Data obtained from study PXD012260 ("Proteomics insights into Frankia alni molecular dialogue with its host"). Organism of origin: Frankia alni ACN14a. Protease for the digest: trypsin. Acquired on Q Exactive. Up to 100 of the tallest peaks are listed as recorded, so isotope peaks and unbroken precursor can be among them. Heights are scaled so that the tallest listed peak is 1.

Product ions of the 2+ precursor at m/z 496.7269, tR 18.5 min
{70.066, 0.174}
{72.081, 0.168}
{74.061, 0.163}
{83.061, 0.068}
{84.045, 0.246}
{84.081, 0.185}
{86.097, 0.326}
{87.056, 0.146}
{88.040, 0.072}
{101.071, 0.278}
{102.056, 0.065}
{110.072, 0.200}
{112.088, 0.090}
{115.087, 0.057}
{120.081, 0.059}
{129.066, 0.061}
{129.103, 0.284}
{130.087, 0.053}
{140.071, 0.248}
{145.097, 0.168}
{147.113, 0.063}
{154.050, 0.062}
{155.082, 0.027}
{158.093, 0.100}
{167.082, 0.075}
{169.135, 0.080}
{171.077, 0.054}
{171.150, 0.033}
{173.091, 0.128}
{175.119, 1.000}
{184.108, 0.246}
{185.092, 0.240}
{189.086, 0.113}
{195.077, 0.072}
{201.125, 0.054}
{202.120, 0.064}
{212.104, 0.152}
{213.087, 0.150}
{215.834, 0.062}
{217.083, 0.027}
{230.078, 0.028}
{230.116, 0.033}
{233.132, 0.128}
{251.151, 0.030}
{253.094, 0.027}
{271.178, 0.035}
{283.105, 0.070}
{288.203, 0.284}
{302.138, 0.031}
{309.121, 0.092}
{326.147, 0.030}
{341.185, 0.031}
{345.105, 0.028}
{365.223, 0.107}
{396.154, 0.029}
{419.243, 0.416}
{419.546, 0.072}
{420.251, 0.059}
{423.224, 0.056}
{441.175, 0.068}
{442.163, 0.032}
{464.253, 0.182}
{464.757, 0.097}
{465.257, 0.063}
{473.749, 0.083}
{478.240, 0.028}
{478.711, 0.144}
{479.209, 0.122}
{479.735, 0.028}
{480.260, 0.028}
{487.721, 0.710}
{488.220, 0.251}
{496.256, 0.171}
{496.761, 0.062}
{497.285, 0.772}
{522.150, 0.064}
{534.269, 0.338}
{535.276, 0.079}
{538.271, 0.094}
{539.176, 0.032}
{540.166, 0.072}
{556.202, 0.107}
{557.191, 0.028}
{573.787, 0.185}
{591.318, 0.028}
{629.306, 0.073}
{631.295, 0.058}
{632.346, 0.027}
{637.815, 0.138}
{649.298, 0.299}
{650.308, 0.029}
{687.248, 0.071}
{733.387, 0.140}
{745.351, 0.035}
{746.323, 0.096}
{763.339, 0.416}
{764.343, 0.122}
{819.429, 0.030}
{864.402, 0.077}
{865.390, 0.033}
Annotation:
74.061 imm(T)
84.045 imm(Q-NH3)
86.097 imm(L/I)
87.056 imm(N)
88.040 imm(D)
101.071 a1
112.088 imm(R-NH3)
158.093 y1-NH3
175.119 y1
202.120 a2
212.104 b2-H2O
213.087 b2-NH3
230.078 internal ND
230.116 b2
271.178 y2-NH3
288.203 y2
326.147 b3-H2O
345.105 internal NDD
419.243 y3
420.251 y3 M+1
441.175 b4-H2O
442.163 b4-NH3
487.721 prec-H2O 2+
488.220 prec-H2O 2+ M+1
534.269 y4
535.276 y4 M+1
556.202 b5-H2O
557.191 b5-NH3
631.295 y5-H2O
649.298 y5
650.308 y5 M+1
687.248 b6-H2O
746.323 y6-NH3
763.339 y6
764.343 y6 M+1
Leading candidate: QTNDDMIR
Estimated probability: 99%
PTMs: none; Formula: C38H65N13O16S; Error: -0.0 ppm; Explained intensity: 49%; Bond coverage: 6 of 7; Measured neutral mass: 991.439 Da